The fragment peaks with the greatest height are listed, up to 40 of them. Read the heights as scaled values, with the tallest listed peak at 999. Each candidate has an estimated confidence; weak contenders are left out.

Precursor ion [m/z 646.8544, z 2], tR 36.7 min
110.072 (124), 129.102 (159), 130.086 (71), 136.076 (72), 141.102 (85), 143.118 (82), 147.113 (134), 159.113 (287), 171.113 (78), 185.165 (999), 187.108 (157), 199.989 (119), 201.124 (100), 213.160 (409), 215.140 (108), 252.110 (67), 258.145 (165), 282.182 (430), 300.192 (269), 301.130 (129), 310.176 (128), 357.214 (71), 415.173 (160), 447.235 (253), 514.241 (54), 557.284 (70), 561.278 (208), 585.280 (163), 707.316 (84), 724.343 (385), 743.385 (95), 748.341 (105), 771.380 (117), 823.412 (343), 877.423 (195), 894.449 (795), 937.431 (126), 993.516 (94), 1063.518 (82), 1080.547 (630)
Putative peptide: VLSVAVYNHYK (confidence 0.99)
Mods: none | Calculated mass: 1291.6925 Da | Precursor mass error: +1.4 ppm | Cleavages seen: 9 of 10 | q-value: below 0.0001
Peak assignments: y1 = 147.113; y2 = 310.176; y3 = 447.235; y4 = 561.278; y5 = 724.343; y6 = 823.412; y7 = 894.449; y8 = 993.516; y9 = 1080.547; b2 = 213.160; b3 = 300.192; y1-H2O = 129.102; y1-NH3 = 130.086; y5-NH3 = 707.316; y7-NH3 = 877.423; y9-NH3 = 1063.518; b3-H2O = 282.182; a2 = 185.165; int VA-CO = 143.118; int SV-CO = 159.113; int VA = 171.113; int SV = 187.108; int LS = 201.124; int NH = 252.110; int SVA = 258.145; int HY = 301.130; int SVAV = 357.214; int YNH = 415.173; int VYNH = 514.241; imm(H) = 110.072; imm(Y) = 136.076

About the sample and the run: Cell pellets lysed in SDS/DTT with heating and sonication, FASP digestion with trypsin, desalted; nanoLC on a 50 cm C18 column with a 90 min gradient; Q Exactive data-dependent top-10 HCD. Sample details: organism: Treponema phagedenis; material: cell pellet. Protease used: trypsin. Instrument of acquisition: Q Exactive.